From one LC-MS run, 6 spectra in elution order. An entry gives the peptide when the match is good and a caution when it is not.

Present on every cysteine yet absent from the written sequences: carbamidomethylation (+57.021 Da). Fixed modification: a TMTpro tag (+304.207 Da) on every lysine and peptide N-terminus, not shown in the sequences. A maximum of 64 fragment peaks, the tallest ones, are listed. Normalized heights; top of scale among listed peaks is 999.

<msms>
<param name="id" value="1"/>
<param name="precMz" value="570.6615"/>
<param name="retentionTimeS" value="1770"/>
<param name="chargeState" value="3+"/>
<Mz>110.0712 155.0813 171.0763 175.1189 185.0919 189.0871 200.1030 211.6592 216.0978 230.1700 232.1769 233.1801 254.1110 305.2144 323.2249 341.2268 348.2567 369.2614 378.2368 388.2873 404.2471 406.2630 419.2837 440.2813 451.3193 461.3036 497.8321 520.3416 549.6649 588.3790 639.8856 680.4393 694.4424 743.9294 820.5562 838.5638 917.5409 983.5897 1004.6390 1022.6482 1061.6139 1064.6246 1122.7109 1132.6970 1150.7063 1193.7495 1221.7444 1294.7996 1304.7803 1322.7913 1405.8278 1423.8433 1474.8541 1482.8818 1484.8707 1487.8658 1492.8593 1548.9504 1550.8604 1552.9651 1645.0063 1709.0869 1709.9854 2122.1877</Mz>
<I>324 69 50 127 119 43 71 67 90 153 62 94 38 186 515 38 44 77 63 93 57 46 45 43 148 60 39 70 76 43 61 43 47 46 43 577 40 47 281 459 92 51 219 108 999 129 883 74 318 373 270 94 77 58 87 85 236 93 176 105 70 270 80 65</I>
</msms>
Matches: no reliable match
Neutral mass: 1708.963 Da

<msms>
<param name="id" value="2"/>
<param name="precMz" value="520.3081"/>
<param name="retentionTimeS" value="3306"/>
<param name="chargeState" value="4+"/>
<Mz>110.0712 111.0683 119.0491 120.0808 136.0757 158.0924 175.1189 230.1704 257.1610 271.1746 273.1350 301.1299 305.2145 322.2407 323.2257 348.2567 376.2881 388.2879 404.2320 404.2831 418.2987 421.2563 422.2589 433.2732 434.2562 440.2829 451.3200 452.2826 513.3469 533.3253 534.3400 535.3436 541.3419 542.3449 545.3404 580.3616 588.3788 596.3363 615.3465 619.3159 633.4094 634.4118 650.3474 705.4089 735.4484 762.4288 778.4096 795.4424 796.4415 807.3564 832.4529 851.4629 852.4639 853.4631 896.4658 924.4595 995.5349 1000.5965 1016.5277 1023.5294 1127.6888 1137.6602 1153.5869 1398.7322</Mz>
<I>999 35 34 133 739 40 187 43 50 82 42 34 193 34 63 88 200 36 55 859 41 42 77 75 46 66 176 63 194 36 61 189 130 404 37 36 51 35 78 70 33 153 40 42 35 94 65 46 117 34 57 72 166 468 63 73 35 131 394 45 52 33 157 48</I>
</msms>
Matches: unknown
Neutral mass: 2077.203 Da

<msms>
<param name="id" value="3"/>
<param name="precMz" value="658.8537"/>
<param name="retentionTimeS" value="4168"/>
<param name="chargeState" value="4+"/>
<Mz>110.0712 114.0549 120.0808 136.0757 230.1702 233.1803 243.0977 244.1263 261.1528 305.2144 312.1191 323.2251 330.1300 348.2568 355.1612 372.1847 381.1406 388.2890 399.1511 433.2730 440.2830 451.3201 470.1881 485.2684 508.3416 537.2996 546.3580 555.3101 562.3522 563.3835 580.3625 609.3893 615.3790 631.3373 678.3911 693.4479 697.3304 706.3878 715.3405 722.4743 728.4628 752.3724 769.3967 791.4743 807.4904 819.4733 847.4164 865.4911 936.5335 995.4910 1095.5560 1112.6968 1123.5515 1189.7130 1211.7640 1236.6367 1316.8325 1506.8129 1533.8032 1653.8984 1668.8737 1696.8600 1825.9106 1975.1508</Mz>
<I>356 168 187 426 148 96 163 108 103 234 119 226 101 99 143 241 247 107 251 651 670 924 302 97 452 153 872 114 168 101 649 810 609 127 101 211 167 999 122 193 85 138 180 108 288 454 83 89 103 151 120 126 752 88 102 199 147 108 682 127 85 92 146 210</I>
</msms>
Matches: not identified
Neutral mass: 2631.386 Da

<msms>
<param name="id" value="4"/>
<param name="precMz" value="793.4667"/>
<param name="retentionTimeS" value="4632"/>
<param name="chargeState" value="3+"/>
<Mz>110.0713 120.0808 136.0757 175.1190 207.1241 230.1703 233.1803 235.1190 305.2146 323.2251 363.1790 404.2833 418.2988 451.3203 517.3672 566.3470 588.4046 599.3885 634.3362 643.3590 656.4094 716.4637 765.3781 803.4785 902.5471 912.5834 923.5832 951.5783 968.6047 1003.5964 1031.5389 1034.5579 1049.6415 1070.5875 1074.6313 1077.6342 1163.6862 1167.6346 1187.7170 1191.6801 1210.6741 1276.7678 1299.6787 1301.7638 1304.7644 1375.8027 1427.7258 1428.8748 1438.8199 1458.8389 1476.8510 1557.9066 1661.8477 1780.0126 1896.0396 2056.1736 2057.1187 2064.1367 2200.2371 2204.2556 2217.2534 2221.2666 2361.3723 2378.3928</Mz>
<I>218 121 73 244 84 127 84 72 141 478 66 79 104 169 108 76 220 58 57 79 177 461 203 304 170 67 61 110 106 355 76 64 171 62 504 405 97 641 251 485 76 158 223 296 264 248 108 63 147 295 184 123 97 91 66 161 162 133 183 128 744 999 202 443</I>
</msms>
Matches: not identified
Neutral mass: 2377.378 Da

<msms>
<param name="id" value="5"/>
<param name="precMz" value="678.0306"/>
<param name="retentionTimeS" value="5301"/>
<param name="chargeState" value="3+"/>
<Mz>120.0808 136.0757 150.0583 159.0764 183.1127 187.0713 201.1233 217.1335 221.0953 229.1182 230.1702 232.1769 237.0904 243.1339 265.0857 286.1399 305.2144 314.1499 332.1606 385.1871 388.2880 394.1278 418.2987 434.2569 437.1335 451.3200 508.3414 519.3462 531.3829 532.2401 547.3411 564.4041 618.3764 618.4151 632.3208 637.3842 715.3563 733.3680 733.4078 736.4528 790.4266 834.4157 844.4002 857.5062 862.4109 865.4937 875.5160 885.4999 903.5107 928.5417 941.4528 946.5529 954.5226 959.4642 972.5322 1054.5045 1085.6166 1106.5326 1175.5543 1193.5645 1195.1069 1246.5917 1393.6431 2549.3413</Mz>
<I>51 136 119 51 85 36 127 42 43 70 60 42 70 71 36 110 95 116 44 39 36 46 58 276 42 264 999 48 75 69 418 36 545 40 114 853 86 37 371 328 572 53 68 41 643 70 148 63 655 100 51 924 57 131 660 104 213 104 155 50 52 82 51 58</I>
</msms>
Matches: unknown
Neutral mass: 2031.070 Da

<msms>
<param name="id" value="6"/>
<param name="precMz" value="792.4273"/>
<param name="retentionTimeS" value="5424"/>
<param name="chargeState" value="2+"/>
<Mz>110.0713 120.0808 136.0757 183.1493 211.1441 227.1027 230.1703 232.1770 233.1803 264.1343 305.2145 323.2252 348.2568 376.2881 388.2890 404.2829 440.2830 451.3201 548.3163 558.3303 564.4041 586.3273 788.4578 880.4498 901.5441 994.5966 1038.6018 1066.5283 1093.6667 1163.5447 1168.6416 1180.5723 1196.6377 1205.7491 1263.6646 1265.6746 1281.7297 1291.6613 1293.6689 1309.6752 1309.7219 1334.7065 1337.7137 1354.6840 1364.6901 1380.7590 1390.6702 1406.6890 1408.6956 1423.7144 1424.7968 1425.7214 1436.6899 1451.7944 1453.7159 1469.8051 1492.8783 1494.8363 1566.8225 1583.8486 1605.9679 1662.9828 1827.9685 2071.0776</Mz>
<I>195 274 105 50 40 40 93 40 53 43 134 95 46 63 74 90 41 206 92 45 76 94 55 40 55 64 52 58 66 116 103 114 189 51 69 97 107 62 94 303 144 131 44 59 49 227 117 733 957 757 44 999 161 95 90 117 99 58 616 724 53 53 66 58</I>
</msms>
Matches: not identified
Neutral mass: 1582.840 Da

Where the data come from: Sample source (organism): Rattus norvegicus. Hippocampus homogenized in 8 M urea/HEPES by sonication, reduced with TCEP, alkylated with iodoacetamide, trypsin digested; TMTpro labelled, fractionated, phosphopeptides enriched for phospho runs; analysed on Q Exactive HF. Sample details: material: hippocampus; time: aged (70 weeks old at start); tmt mix: ethanol gavage and water gavage rats; fraction: 14. Proteolysis was carried out with trypsin. The instrument in this experiment was Q Exactive HF.